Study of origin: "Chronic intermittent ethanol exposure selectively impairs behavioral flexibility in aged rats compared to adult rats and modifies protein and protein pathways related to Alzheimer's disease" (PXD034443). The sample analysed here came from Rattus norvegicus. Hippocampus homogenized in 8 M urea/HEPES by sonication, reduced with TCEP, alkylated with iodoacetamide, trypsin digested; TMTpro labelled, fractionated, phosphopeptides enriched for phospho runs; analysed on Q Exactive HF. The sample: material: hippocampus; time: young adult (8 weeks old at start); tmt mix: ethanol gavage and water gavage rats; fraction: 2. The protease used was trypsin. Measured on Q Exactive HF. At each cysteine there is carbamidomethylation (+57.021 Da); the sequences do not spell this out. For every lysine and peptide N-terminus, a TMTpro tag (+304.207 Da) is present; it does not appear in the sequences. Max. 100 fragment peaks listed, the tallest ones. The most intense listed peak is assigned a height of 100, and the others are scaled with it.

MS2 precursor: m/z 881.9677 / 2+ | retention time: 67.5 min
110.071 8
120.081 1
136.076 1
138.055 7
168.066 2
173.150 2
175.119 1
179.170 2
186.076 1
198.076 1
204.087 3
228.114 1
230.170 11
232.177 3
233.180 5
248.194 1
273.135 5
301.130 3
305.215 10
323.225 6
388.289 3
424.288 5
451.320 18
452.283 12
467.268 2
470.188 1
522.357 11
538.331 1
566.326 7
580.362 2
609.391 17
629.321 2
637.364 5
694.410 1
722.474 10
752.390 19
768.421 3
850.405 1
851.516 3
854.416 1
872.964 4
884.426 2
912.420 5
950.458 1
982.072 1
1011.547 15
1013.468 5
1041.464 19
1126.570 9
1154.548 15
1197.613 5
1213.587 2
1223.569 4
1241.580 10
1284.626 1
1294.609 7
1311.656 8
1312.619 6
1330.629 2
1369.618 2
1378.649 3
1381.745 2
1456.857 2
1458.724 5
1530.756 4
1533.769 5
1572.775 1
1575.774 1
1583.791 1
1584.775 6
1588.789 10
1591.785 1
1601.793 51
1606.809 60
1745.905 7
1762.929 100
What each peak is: y1 = 451.320, y2 = 522.357, y3 = 609.391, y4 = 722.474, y5 = 851.516, y6 = 1011.547, y7 = 1126.570, y8 = 1197.613, y9 = 1311.656, b1 = 452.283, b2 = 566.326, b3 = 637.364, b4 = 752.390, b5 = 912.420, b6 = 1041.464, b7 = 1154.548, b8 = 1241.580, b9 = 1312.619, b8-H2O = 1223.569, b9-H2O = 1294.609, a1 = 424.288, a2 = 538.331, a5 = 884.426, a6 = 1013.468, a8 = 1213.587, a9 = 1284.626, precursor-H2O 2+ = 872.964, precursor = 1762.929, imm(F) = 120.081, tag ion = 305.215
Peptide call: FNADCELSAK - 0.99
Theoretical neutral mass: 1761.9217 Da; Mass error: -0.5 ppm; Intensity explained: 58%; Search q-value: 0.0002; Observed mass: 1761.921 Da; Residues whose order the peaks leave open: none